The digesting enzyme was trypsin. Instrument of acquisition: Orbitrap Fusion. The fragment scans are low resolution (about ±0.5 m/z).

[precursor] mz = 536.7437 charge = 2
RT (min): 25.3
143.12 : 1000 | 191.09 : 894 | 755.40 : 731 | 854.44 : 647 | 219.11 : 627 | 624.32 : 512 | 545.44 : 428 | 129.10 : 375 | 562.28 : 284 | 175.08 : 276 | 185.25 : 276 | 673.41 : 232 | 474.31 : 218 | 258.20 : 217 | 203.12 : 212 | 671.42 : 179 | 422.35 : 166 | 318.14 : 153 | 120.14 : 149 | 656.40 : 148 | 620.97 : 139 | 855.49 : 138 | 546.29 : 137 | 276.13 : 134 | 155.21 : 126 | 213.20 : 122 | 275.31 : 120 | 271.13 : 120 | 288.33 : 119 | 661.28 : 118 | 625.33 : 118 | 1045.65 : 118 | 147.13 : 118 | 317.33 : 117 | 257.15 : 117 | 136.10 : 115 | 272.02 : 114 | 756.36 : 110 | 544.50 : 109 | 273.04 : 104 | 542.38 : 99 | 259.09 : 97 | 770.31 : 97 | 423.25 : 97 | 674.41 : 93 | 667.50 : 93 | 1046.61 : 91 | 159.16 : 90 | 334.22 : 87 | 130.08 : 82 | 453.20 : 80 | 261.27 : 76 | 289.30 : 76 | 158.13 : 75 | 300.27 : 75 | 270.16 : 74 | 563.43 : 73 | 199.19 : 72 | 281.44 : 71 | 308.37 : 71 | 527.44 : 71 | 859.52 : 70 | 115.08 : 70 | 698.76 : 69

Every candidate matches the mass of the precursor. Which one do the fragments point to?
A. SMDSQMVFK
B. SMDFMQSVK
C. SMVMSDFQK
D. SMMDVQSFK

Best fit: C

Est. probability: 99%
Marked peaks: 120.14 immonium F; 129.10 y1-H2O; 147.13 y1; 191.09 a2; 219.11 b2; 257.15 y2-H2O; 258.20 y2-NH3; 275.31 y2; 300.27 b3-H2O; 318.14 b3; 422.35 y3; 624.32 y5; 625.33 y5 13C; 755.40 y6; 756.36 y6 13C; 770.31 a7; 854.44 y7; 855.49 y7 13C